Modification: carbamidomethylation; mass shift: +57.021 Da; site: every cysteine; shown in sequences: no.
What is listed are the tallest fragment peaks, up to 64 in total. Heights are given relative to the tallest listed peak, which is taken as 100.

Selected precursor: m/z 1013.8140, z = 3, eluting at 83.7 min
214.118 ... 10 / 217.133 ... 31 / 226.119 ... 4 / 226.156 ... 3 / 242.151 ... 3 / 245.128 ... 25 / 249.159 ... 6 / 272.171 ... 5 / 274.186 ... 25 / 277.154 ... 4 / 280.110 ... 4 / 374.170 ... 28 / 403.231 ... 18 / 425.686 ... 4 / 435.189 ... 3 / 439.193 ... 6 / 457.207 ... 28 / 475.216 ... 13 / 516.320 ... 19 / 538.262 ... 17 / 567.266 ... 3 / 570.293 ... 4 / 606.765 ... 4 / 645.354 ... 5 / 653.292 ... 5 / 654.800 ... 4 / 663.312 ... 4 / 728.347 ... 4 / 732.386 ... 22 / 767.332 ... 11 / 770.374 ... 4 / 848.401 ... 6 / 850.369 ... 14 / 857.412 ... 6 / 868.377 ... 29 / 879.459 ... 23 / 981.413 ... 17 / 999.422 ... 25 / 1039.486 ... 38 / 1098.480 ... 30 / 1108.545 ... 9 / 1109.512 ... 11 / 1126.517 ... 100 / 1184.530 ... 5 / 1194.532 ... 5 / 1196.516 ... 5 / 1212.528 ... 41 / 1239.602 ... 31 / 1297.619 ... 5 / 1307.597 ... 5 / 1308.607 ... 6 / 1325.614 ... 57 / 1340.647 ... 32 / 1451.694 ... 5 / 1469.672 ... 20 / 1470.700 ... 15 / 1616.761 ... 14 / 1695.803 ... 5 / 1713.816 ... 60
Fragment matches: y2 274.186, y3 403.231, y4 516.320, y5 645.354, y6 732.386, y7 879.459, y8 1039.486, y9 1126.517, y10 1239.602, y11 1340.647, y12 1469.672, y13 1616.761, y14 1713.816, y14++ 857.412, b4 439.193, b5 538.262, b6 653.292, b7 767.332, b8 868.377, b9 999.422, b10 1098.480, b11 1212.528, b11++ 606.765, b12 1325.614, b12++ 663.312, y12-H2O 1451.694, y14-H2O 1695.803, y14-H2O++ 848.401, b8-H2O 850.369, b8-H2O++ 425.686, b9-H2O 981.413, b11-H2O 1194.532, b12-H2O 1307.597, b12-NH3 1308.607, b12-NH3++ 654.800, a11 1184.530, a12 1297.619, int VN 214.118, int PF-CO 217.133, int PF 245.128, int PFE 374.170, int PFET 475.216
Sequence: TAEHVDNTMVNLPFETLSCFSEIEVR at M+1
ID confidence: 0.90
Mods: only the fixed ones
Theoretical neutral mass: 3037.4161 Da
Neutral mass: 3038.420 Da (M+1 peak)

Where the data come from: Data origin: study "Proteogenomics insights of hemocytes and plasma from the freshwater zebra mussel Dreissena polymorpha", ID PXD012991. Species: Dreissena polymorpha. Digested with trypsin. These spectra were measured on Q Exactive.